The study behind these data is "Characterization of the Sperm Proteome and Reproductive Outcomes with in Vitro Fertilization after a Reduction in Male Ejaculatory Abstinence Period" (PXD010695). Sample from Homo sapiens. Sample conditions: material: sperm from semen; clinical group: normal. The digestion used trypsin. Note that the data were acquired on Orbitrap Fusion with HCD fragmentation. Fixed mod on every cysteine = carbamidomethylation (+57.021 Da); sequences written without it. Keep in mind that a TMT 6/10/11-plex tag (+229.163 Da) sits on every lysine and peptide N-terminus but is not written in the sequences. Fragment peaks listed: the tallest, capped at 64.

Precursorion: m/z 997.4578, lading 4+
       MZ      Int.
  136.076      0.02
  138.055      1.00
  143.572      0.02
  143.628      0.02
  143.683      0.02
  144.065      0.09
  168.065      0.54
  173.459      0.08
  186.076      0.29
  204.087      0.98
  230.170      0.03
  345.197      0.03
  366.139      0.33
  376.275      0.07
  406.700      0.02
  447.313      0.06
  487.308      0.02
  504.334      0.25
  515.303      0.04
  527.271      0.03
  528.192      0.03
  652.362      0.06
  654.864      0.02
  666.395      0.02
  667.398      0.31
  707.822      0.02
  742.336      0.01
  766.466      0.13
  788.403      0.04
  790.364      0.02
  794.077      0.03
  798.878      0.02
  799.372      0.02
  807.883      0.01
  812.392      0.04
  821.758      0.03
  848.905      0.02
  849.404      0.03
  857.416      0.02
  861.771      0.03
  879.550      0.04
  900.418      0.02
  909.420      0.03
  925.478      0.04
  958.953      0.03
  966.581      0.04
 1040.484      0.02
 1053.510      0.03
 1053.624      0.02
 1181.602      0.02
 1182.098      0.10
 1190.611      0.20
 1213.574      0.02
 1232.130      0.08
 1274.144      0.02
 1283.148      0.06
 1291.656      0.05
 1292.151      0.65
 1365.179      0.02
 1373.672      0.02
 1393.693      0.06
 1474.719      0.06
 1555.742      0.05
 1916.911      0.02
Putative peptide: DGIHCLQCN(HexNAc4Hex4Fuc1)SSLVYGAK
ID confidence: 90%
Other candidates: none
Modifications: an N-glycan of composition HexNAc4Hex4Fuc1 on N9
Calculated mass: 3985.7948 Da
Precursor error: +1.8 ppm
Matched intensity: 89%
Source protein: Zona pellucida-binding protein 1 (ZPBP, Q9BS86)
Residues: 332-348
Species: Homo sapiens
Order not shown by the fragments: G2-I3
Assigned peaks: 136.08 imm. Y | 138.06 oxonium HexNAc fragment | 144.07 oxonium HexNAc fragment | 168.07 oxonium HexNAc-2H2O | 186.08 oxonium HexNAc-H2O | 204.09 oxonium HexNAc | 230.17 whole tag | 345.20 b1 | 366.14 oxonium HexHexNAc | 376.28 y1 | 406.70 b5 2+ | 447.31 y2 | 487.31 a3 | 504.33 y3 | 515.30 b3 | 527.27 b7 2+ | 528.19 oxonium Hex2HexNAc | 652.36 b4 | 667.40 y4 | 707.82 b10 2+ | 742.34 b11-H2O 2+ | 766.47 y5 | 794.08 Y0 3+ | 798.88 b12-H2O 2+ | 799.37 b12-NH3 2+ | 807.88 b12 2+ | 812.39 b5 | 848.91 b13-NH3 2+ | 849.40 b13-NH3 2+ isotope | 857.42 b13 2+ | 861.77 Y1 3+ | 879.55 y6 | 925.48 b6 | 958.95 b15-NH3 2+ | 966.58 y7 | 1053.62 y8 | 1190.61 Y0 2+ | 1213.57 b8 | 1292.15 Y1 2+ | 1365.18 Y1+Fuc 2+ | 1393.69 Y2 2+ | 1474.72 Y3 2+ | 1555.74 Y4 2+